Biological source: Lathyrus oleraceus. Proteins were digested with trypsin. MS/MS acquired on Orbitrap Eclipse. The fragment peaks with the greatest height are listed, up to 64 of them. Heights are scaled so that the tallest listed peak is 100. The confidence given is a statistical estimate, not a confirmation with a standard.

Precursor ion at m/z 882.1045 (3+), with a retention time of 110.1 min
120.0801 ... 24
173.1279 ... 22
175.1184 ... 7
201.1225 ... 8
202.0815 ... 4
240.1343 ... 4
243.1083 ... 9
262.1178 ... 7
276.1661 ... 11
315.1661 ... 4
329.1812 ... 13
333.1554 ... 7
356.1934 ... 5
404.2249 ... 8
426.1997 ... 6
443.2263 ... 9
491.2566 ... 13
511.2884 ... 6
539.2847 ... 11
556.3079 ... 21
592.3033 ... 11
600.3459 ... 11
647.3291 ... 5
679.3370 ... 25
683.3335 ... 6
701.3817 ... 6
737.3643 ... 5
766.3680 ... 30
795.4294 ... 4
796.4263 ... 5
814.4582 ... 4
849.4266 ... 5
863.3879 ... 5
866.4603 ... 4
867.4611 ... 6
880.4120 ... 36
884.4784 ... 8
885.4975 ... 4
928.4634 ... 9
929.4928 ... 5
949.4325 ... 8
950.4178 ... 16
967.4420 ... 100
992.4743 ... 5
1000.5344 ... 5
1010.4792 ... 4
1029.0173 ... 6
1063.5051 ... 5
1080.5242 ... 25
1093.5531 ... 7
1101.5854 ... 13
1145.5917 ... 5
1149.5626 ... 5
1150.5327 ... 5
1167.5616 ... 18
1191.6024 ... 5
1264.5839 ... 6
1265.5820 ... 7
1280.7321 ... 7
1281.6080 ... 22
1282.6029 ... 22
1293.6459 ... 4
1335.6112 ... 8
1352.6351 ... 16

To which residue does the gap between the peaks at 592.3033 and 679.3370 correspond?
The residue mass of serine (S) is 87.0320, which matches the gap of 87.0337.

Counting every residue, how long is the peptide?
25 residues.

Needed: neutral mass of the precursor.
It comes to 2643.292 Da, via (m/z − 1.00728) × 3.

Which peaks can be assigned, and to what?
ion	m/z
y1 +R	175.12
y2 +T	276.17
y3 +Q	404.22
y4 +S	491.26
y5 +T	592.30
y6 +S	679.34
y7 +S	766.37
y8 +N	880.41
y9 +S	967.44
y10 +L	1080.52
y11 +S	1167.56
y12 +N	1281.61
y13 +A	1352.64
b2 +SL	201.12
b3 +Q	329.18
b4 +N	443.23
b5 +L	556.31
b9	884.48
b11 +FN	1145.59
y8-17	863.39
y9-18	949.43
y9-17	950.42
y10-17	1063.51
y11-17	1150.53
y12-17	1264.58
y13-17	1335.61
b4-17	426.20
b5-17	539.28
b7-17	683.33
b8-18	795.43
b9-17	867.46
a2	173.13
NS internal	202.08
QN internal	243.11
FN internal	262.12
NSL internal	315.17
AFN internal	333.16
LQN internal	356.19
F immonium	120.08
y12-17 M+1	1265.58
y12 M+1	1282.60

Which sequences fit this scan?
* SLQNLGSLAFNFANSLSNSSTSQTR (99%)

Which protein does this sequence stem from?
Thioredoxin domain-containing protein (KIW84_063695, A0A9D4W8A5, Pisum sativum), residues 71 to 95.